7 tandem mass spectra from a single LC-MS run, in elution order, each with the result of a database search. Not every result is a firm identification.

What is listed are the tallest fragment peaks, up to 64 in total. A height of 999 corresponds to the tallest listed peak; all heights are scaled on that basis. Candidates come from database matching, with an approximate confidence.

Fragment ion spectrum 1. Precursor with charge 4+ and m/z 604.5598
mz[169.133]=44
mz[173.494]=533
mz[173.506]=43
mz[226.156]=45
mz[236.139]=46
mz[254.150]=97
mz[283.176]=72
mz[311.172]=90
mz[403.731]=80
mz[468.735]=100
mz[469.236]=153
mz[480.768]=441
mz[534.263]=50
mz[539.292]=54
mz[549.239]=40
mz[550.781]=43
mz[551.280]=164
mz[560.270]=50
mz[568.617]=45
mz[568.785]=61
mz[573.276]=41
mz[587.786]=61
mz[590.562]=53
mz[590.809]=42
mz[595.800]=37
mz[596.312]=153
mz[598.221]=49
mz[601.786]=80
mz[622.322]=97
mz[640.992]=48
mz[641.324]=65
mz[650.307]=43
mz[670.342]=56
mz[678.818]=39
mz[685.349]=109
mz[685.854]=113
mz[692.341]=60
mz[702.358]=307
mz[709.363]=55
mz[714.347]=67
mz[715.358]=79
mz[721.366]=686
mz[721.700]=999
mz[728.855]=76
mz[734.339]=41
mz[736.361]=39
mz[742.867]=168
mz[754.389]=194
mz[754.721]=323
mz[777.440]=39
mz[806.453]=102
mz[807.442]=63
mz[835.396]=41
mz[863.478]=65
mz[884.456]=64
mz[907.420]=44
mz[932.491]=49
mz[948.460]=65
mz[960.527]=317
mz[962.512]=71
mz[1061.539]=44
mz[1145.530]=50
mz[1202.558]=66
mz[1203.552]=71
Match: GPVGPSGPPGKDGASGHPGPIGPP[+15.9949]GPR
Est. probability: 65%
Measured neutral mass: 2414.210 Da
Interpreted peaks:
| m/z | ion |
|---|---|
| 226.16 | a3 |
| 236.14 | b3-H2O |
| 254.15 | b3 |
| 283.18 | a4 |
| 311.17 | b4 |
| 403.73 | y8++ |
| 480.77 | y10++ |
| 534.26 | b7-H2O |
| 539.29 | y5 |
| 587.79 | b14++ |
| 596.31 | y6 |
| 640.99 | y21+++ |
| 641.32 | y21+++ isotope |
| 685.35 | y15++ |
| 685.85 | y15++ isotope |
| 702.36 | y23+++ |
| 715.36 | b25+++ |
| 721.37 | y24+++ |
| 721.70 | y24+++ isotope |
| 742.87 | y16++ |
| 754.39 | y25+++ |
| 754.72 | y25+++ isotope |
| 806.45 | y8 |
| 863.48 | y9 |
| 932.49 | y20++ |
| 960.53 | y10 |

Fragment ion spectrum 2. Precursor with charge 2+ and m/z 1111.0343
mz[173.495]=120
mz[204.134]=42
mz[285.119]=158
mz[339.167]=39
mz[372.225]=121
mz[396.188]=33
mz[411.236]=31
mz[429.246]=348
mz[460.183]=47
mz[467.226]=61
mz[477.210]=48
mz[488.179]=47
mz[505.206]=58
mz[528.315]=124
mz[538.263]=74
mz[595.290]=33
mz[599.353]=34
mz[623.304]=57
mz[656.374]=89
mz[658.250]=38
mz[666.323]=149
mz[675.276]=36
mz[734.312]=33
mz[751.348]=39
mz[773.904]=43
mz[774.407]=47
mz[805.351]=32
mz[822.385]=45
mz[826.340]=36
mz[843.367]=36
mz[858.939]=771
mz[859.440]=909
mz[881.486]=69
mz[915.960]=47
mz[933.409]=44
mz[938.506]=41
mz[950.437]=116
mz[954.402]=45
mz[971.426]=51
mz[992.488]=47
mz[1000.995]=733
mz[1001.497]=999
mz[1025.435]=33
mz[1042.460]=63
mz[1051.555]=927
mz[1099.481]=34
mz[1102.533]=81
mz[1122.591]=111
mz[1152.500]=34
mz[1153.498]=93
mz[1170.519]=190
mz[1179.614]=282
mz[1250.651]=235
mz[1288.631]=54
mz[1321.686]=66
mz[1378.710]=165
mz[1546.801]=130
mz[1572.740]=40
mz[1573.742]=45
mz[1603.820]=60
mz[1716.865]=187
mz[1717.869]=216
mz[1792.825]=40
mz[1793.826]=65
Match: GYP[+15.9949]GNP[+15.9949]GPAGAAGAP[+15.9949]GPQGAVGPAGK
Est. probability: 75%
Measured neutral mass: 2220.054 Da
Interpreted peaks:
| m/z | ion |
|---|---|
| 204.13 | y2 |
| 285.12 | internal-P[+15.9949]GN |
| 339.17 | internal-P[+15.9949]GPA |
| 372.23 | y4 |
| 396.19 | internal-P[+15.9949]GPQ |
| 429.25 | y5 |
| 467.23 | internal-P[+15.9949]GPAGA |
| 477.21 | a5 |
| 488.18 | b5-NH3 |
| 505.21 | b5 |
| 528.32 | y6 |
| 599.35 | y7 |
| 656.37 | y8 |
| 658.25 | b7-NH3 |
| 675.28 | b7 |
| 773.90 | y19++ |
| 774.41 | y19++ isotope |
| 826.34 | b9-NH3 |
| 843.37 | b9 |
| 858.94 | y21++ |
| 859.44 | y21++ isotope |
| 881.49 | y10 |
| 915.96 | y22++ |
| 938.51 | y11 |
| 954.40 | b11-NH3 |
| 971.43 | b11 |
| 992.49 | y24-NH3++ |
| 1001.00 | y24++ |
| 1001.50 | y24++ isotope |
| 1025.44 | b12-NH3 |
| 1042.46 | b12 |
| 1051.56 | y12 |
| 1099.48 | b13 |
| 1102.53 | precursor-NH3++ |
| 1122.59 | y13 |
| 1152.50 | b14-H2O |
| 1153.50 | b14-NH3 |
| 1170.52 | b14 |
| 1179.61 | y14 |
| 1250.65 | y15 |
| 1321.69 | y16 |
| 1378.71 | y17 |
| 1546.80 | y19 |
| 1603.82 | y20 |
| 1716.87 | y21 |
| 1717.87 | y21 isotope |
| 1792.83 | b21 |
| 1793.83 | b21 isotope |

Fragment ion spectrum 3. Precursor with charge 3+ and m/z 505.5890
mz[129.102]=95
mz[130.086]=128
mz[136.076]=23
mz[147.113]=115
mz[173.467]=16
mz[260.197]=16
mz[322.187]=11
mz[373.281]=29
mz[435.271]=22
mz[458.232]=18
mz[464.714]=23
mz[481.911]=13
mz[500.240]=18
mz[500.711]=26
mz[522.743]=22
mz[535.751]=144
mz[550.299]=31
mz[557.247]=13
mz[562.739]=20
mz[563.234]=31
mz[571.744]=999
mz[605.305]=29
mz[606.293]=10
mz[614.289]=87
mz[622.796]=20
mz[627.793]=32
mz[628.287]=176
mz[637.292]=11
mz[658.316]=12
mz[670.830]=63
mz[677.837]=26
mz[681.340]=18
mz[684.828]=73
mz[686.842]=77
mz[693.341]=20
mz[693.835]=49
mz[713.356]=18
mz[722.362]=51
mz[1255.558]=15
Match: AAYLQGLNSADLLK and a calcium ion in place of two protons (+37.947 Da), position not fixed by the fragments
Est. probability: 40%
Measured neutral mass: 1513.745 Da
Interpreted peaks:
| m/z | ion |
|---|---|
| 129.10 | y1-H2O |
| 130.09 | y1-NH3 |
| 136.08 | imm(Y) |
| 147.11 | y1 |
| 260.20 | y2 |
| 373.28 | y3 |
| 458.23 | y12+++ |
| 481.91 | y13+++ |
| 605.31 | y11++ |
| 677.84 | y12-H2O++ |
| 686.84 | y12++ |
| 713.36 | y13-H2O++ |
| 722.36 | y13++ |
| 1255.56 | b12 |

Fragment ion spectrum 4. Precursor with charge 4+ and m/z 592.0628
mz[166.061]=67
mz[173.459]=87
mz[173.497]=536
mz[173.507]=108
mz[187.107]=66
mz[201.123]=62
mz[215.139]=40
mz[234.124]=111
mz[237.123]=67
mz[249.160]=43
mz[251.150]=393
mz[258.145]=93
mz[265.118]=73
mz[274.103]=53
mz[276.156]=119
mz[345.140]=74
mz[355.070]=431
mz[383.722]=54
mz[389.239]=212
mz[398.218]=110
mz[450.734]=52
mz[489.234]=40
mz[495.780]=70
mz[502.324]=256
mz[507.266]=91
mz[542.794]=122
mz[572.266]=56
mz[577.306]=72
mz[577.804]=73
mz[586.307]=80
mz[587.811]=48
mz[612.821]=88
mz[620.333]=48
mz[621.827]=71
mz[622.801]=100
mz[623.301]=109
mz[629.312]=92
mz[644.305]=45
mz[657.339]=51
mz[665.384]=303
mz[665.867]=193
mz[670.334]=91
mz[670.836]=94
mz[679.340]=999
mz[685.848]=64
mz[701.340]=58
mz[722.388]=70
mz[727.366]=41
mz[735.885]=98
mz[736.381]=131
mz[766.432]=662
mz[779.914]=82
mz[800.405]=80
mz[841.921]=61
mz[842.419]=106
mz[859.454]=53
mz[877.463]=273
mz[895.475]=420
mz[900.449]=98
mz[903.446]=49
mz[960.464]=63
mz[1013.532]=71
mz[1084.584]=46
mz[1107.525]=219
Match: IHFGTTGK[+58.0055]LASADIETYLLEK
Est. probability: 70%
Measured neutral mass: 2364.222 Da
Interpreted peaks:
| m/z | ion |
|---|---|
| 237.12 | internal-TY-CO |
| 251.15 | b2 |
| 258.15 | y2-H2O |
| 265.12 | internal-TY |
| 274.10 | internal-SAD |
| 276.16 | y2 |
| 345.14 | internal-ASAD |
| 383.72 | y6++ |
| 389.24 | y3 |
| 398.22 | b3 |
| 450.73 | b8++ |
| 495.78 | y8-H2O++ |
| 502.32 | y4 |
| 507.27 | b9++ |
| 542.79 | b10++ |
| 577.31 | b11-H2O++ |
| 577.80 | b11-NH3++ |
| 586.31 | b11++ |
| 587.81 | precursor-NH3++++ |
| 612.82 | b12-H2O++ |
| 621.83 | b12++ |
| 657.34 | b6 |
| 665.38 | y5 |
| 670.33 | b13-H2O++ |
| 670.84 | b13-NH3++ |
| 679.34 | b13++ |
| 727.37 | b14-NH3++ |
| 735.89 | b14++ |
| 736.38 | b14++ isotope |
| 766.43 | y6 |
| 800.41 | b15++ |
| 841.92 | b16-H2O++ |
| 842.42 | b16-NH3++ |
| 877.46 | y7-H2O |
| 895.48 | y7 |
| 900.45 | b8 |
| 1013.53 | b9 |
| 1084.58 | b10 |

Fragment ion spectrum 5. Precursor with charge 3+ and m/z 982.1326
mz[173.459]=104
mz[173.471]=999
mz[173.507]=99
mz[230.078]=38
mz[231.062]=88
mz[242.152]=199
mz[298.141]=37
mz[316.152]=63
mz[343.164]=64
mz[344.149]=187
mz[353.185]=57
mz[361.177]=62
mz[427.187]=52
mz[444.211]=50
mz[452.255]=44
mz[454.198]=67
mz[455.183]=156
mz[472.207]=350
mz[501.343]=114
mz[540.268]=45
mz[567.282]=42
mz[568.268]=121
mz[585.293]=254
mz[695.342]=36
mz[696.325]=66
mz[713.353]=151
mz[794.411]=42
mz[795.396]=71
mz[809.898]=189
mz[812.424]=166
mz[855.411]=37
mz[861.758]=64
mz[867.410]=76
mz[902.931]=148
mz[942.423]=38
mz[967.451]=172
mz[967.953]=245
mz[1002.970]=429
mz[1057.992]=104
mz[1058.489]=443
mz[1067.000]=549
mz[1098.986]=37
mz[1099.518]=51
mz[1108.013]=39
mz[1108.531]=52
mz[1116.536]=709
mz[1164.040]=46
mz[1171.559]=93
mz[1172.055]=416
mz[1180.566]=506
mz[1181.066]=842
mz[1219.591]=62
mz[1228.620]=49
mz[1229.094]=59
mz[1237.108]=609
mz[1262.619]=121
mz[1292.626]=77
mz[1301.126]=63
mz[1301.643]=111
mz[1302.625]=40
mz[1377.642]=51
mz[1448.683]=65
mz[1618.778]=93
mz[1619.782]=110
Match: N[+0.9840]DLQLQVQAEADGLADAEERC[+58.0055]DQLIK
Est. probability: 95%
Error: -0.3 ppm | Explained intensity: 79% | Backbone bonds with an ion: 15 of 25 | Measured neutral mass: 2943.376 Da
Interpreted peaks:
| m/z | ion |
|---|---|
| 231.06 | b2 |
| 242.15 | internal-LQ |
| 316.15 | a3 |
| 344.15 | b3 |
| 444.21 | a4 |
| 454.20 | b4-H2O |
| 455.18 | b4-NH3 |
| 472.21 | b4 |
| 501.34 | y4 |
| 567.28 | b5-H2O |
| 568.27 | b5-NH3 |
| 585.29 | b5 |
| 695.34 | b6-H2O |
| 696.33 | b6-NH3 |
| 713.35 | b6 |
| 794.41 | b7-H2O |
| 795.40 | b7-NH3 |
| 809.90 | y14++ |
| 812.42 | b7 |
| 867.41 | y15++ |
| 902.93 | y16++ |
| 967.45 | y17++ |
| 967.95 | y17++ isotope |
| 1002.97 | y18++ |
| 1057.99 | y19-H2O++ |
| 1058.49 | y19-NH3++ |
| 1067.00 | y19++ |
| 1108.01 | y20-NH3++ |
| 1116.54 | y20++ |
| 1171.56 | y21-H2O++ |
| 1172.06 | y21-NH3++ |
| 1180.57 | y21++ |
| 1181.07 | y21++ isotope |
| 1237.11 | y22++ |
| 1262.62 | y10 |
| 1292.63 | y23-NH3++ |
| 1301.13 | y23++ |
| 1377.64 | y11 |
| 1448.68 | y12 |
| 1618.78 | y14 |
| 1619.78 | y14 isotope |

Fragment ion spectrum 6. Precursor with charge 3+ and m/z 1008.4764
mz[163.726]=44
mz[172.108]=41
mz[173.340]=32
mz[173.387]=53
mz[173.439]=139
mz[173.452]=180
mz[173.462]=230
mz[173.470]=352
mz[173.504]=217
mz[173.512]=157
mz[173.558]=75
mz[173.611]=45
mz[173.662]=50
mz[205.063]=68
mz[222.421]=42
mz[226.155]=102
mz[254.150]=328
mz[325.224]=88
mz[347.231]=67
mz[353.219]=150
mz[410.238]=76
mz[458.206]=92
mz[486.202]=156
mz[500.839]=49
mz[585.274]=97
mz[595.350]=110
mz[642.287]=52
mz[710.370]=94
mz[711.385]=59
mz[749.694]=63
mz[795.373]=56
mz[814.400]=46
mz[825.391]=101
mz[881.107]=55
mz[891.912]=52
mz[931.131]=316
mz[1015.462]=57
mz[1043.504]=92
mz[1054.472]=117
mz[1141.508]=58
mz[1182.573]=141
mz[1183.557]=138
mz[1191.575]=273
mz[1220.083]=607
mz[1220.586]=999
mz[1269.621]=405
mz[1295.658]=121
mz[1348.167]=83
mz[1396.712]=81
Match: C[+58.0055]APGVVGPAEADIDFDIIKNDN[+0.9840]DTFTVK
Est. probability: 75%
Competing matches: C[+58.0055]APGVVGPAEADIDFDIIKN[+0.9840]DNDTFTVK (confidence 10%)
These differ only in where the modification sits.
Measured neutral mass: 3022.407 Da
Interpreted peaks (first sequence):
| m/z | ion |
|---|---|
| 205.06 | a2 |
| 254.15 | internal-PGV |
| 347.23 | y3 |
| 353.22 | internal-PGVV |
| 410.24 | internal-PGVVG |
| 458.21 | a5 |
| 486.20 | b5 |
| 585.27 | b6 |
| 595.35 | y5 |
| 642.29 | b7 |
| 710.37 | y6 |
| 825.39 | y7 |
| 931.13 | y26+++ |
| 1054.47 | y9 |
| 1182.57 | y10 |
| 1191.58 | y21++ |
| 1220.08 | y22++ |
| 1220.59 | b13-H2O |
| 1269.62 | y23++ |
| 1295.66 | y11 |

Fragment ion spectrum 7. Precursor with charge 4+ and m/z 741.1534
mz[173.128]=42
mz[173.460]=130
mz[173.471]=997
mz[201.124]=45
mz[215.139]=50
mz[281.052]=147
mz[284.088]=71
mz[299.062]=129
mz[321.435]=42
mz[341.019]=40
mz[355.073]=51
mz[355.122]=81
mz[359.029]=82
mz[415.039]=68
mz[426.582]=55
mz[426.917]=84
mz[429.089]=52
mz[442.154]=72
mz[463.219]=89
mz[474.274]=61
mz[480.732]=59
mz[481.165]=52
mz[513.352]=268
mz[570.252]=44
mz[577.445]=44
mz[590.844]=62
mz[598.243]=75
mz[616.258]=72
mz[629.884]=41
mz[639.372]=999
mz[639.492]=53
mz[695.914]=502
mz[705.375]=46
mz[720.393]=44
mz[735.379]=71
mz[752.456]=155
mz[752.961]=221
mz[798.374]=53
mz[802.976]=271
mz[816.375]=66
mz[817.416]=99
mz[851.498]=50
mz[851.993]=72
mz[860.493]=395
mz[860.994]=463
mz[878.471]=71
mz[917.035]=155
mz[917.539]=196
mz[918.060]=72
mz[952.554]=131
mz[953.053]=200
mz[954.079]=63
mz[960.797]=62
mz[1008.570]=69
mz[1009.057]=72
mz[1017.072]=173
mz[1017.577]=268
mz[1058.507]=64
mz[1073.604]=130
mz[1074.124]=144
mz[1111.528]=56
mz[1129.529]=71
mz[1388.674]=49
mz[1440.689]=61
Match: EGN[+0.9840]ASGVSLLEALDTILPPTRPTDKPLR
Est. probability: 85%
Error: +0.9 ppm | Explained intensity: 63% | Backbone bonds with an ion: 12 of 27 | Measured neutral mass: 2960.584 Da
Interpreted peaks:
| m/z | ion |
|---|---|
| 173.13 | internal-SL-CO |
| 201.12 | internal-SL |
| 215.14 | internal-TI |
| 284.09 | b3-H2O |
| 355.12 | b4-H2O |
| 426.58 | y11+++ |
| 426.92 | y11+++ isotope |
| 442.15 | b5-H2O |
| 513.35 | y4 |
| 590.84 | y10++ |
| 598.24 | b7-H2O |
| 616.26 | b7 |
| 639.37 | y11++ |
| 695.91 | y12++ |
| 752.46 | y13++ |
| 752.96 | y13++ isotope |
| 802.98 | y14++ |
| 816.38 | b9 |
| 860.49 | y15++ |
| 860.99 | y15++ isotope |
| 917.04 | y16++ |
| 917.54 | y16++ isotope |
| 952.55 | y17++ |
| 953.05 | y17++ isotope |
| 1008.57 | y18-NH3++ |
| 1017.07 | y18++ |
| 1017.58 | y18++ isotope |
| 1058.51 | b11 |
| 1111.53 | b12-H2O |
| 1129.53 | b12 |
| 1440.69 | b15-H2O |

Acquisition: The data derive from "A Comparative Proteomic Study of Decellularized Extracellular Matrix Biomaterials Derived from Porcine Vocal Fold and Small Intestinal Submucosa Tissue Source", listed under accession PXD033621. The sample was taken from Sus scrofa. Conditions of this sample: material: vocal fold; treatment: native (not decellularized). The digestion used trypsin. Instrument | Orbitrap Fusion.